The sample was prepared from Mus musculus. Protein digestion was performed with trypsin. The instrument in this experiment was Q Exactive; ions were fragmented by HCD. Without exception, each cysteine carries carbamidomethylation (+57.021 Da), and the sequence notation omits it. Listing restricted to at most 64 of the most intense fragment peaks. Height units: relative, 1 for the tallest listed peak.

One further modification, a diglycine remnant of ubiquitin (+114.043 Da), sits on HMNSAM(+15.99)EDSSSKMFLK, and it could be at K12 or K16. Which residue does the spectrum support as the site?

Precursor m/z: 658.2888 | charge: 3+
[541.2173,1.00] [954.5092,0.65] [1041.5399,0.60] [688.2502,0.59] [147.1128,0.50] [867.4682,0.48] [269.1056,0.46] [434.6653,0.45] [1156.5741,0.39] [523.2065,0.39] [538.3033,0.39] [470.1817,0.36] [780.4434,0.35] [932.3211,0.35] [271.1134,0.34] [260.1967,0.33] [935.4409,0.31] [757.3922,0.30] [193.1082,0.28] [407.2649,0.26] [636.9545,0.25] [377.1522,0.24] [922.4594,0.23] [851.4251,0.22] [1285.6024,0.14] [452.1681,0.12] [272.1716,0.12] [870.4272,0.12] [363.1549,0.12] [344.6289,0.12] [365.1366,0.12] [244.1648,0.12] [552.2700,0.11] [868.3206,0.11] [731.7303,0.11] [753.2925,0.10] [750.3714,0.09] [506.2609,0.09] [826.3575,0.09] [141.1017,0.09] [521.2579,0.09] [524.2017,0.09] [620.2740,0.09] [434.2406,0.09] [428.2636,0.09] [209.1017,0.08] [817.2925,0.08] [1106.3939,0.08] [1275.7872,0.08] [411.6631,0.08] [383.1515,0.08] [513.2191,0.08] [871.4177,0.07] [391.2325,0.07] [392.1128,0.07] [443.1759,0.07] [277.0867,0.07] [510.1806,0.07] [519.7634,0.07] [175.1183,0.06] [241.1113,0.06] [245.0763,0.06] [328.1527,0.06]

The ion evidence from y(1)+ at 147.1128, y(2)+ at 260.1967 and y(4)+ at 538.3033 matches a modified K12 and not a modification on K16. The answer is K12, corresponding to HMNSAM(+15.99)EDSSSK(+114.04)MFLK.

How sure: 0.99
Labelled peaks: 147.1128 y(1)+ | 241.1113 a(2)+ | 245.0763 internal ED | 260.1967 y(2)+ | 269.1056 b(2)+ | 271.1134 b(5)++ | 277.0867 internal M(+15.99)E | 344.6289 b(6)++ | 365.1366 b(3)-H2O+ | 383.1515 b(3)+ | 392.1128 internal M(+15.99)ED | 407.2649 y(3)+ | 434.2406 y(6)++ | 452.1681 b(4)-H2O+ | 470.1817 b(4)+ | 510.1806 b(9)++ | 513.2191 a(5)+ | 523.2065 b(5)-H2O+ | 538.3033 y(4)+ | 541.2173 b(5)+ | 636.9545 prec-CH4SO+++ | 688.2502 b(6)+ | 753.2925 b(7)-CH4SO+ | 780.4434 y(5)+ | 817.2925 b(7)+ | 867.4682 y(6)+ | 868.3206 b(8)-CH4SO+ | 932.3211 b(8)+ | 954.5092 y(7)+ | 1041.5399 y(8)+ | 1106.3939 b(10)+ | 1156.5741 y(9)+ | 1285.6024 y(10)+